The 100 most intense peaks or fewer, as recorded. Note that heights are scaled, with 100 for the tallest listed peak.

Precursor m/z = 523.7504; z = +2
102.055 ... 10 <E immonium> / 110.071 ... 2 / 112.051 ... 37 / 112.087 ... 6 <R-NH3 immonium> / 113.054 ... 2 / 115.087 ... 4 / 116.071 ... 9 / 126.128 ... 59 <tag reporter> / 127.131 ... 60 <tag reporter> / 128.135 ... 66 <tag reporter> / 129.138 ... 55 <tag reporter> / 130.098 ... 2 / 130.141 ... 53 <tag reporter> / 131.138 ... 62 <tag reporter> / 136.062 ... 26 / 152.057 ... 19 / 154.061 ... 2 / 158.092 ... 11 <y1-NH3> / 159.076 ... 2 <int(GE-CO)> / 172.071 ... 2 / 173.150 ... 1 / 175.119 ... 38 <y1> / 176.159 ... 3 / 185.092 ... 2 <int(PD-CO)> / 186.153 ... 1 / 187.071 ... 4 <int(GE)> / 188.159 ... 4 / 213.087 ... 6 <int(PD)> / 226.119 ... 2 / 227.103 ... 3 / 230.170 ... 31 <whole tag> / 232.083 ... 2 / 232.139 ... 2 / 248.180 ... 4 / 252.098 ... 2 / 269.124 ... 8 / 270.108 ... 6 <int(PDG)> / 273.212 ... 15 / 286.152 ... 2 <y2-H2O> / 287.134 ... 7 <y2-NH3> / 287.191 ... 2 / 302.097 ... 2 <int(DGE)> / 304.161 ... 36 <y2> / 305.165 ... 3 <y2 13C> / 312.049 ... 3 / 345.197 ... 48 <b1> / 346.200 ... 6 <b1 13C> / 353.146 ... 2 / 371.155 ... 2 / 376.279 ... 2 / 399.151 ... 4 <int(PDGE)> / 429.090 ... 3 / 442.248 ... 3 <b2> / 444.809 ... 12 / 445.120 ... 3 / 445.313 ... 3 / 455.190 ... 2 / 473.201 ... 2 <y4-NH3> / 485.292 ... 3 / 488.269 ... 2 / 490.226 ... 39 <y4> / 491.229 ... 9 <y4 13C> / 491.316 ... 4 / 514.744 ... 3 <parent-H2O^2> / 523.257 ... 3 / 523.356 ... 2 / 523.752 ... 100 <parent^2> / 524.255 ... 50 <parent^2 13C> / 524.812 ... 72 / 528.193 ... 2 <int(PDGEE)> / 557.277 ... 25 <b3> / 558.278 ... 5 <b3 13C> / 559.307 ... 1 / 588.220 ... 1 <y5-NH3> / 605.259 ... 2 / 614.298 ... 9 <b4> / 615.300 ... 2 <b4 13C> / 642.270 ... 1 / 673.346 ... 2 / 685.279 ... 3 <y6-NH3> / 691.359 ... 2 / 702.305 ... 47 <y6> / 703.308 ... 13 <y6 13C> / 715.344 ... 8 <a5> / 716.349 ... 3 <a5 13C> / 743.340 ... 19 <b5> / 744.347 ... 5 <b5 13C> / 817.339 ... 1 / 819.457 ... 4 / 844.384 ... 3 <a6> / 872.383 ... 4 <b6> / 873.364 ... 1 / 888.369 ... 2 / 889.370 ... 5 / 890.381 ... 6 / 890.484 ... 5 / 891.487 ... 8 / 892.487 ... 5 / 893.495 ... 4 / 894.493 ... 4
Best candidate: [TMT6plex]-DPDGEER
Confidence in the match: 90%
Matched intensity: 74%
Backbone bonds with an ion: 6 of 6

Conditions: Protease for the digest: trypsin. Tandem mass spectra were obtained by HCD.